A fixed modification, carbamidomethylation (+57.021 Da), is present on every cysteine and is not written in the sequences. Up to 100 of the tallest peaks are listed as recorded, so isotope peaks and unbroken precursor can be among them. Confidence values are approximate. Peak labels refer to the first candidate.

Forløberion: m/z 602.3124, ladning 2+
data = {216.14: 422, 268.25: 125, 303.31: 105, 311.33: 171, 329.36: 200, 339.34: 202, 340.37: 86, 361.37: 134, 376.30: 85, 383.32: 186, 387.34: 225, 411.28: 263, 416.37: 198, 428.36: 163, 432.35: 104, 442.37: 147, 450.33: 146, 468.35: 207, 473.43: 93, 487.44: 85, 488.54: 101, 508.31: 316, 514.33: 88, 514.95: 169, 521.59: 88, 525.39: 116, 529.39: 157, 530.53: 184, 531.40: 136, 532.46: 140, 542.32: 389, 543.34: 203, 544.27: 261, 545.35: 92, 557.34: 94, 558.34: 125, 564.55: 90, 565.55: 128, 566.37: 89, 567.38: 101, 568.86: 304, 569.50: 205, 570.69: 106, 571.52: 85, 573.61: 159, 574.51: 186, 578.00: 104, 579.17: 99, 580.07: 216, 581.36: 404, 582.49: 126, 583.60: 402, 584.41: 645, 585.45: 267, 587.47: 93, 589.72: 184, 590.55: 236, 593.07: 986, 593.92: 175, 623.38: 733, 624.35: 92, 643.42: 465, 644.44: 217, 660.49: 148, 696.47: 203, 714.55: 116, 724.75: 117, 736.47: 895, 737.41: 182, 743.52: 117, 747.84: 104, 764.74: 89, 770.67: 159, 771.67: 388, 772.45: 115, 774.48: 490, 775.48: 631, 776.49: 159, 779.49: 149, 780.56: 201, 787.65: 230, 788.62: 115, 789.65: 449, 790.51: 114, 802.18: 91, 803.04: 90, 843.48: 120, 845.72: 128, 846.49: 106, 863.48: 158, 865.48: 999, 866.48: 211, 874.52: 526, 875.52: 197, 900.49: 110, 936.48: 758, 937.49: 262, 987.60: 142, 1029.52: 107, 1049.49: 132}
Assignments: 361.37 y2 +WR, 508.31 y3 +F, 623.38 y4 +D, 736.47 y5 +I, 865.48 y6 +E, 936.48 y7 +A, 1049.49 y8 +L, 268.25 b3 +GPL, 339.34 b4 +A, 468.35 b5 +E, 581.36 b6 +I, 696.47 b7 +D, 843.48 b8 +F, 1029.52 b9 +W, 593.07 p-H2O^2+, 582.49 b6 13C, 624.35 y4 13C, 737.41 y5 13C, 866.48 y6 13C, 937.49 y7 13C
Top hit: GPLAEIDFWR
Match probability: 0.99
Other contenders: none close
Calculated mass: 1202.6084 Da; Error: +1.5 ppm; Explained intensity: 32%; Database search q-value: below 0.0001; Neutral mass: 1202.610 Da

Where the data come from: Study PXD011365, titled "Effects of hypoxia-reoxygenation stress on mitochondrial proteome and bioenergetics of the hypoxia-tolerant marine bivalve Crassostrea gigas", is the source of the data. In terms of species, the sample is from Magallana gigas. Sample conditions: material: gill mitochondria; extract: phosphoprotein-enriched mitochondrial proteins. Digestion of the proteins employed trypsin. Expect fragment mass errors of up to 0.5 m/z.